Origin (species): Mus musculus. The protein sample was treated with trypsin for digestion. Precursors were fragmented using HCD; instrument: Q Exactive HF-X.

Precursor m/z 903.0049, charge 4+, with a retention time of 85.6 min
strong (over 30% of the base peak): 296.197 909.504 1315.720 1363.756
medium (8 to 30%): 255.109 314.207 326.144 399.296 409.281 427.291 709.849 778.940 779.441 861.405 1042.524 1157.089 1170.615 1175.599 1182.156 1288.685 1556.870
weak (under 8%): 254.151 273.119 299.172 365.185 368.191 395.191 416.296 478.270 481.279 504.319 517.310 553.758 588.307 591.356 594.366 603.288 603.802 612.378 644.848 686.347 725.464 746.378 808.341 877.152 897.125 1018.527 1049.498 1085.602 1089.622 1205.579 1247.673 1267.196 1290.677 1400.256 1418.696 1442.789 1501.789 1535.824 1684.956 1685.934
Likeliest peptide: ISIIINASAPPYTVQNELKPEQIEQLKLIMSK, probable
Modifications: none; Molecular formula: C163H274N40O49S; Precursor error: +0.2 ppm; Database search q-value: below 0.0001; Protein match: Nuclear RNA export factor 1 (Nxf1, Q99JX7); Location: 186-217; Organism: Mus musculus; Measured neutral mass: 3607.990 Da; Residues whose order the peaks leave open: I1-I3, I5-A7, S8-A9, P11-L18, P20-I23, E24-K27, M30-K32
Ions assigned:
m/z 909.504: y23³⁺
m/z 1363.756: y23²⁺
m/z 296.197: b3-H2O
m/z 314.207: b3
m/z 427.291: b4
m/z 1556.870: y13
m/z 779.441: y13²⁺ iso1
m/z 778.940: y13²⁺
m/z 399.296: a4
m/z 255.109: internal-NAS-H2O
m/z 409.281: b4-H2O
m/z 1089.622: y9
m/z 299.172: internal-INA
m/z 365.185: y3
m/z 1442.789: y25²⁺
m/z 877.152: y22³⁺
m/z 725.464: b7
m/z 478.270: y4
m/z 591.356: y5
m/z 273.119: internal-NAS
m/z 686.347: internal-PPYTVQ
m/z 1684.956: y14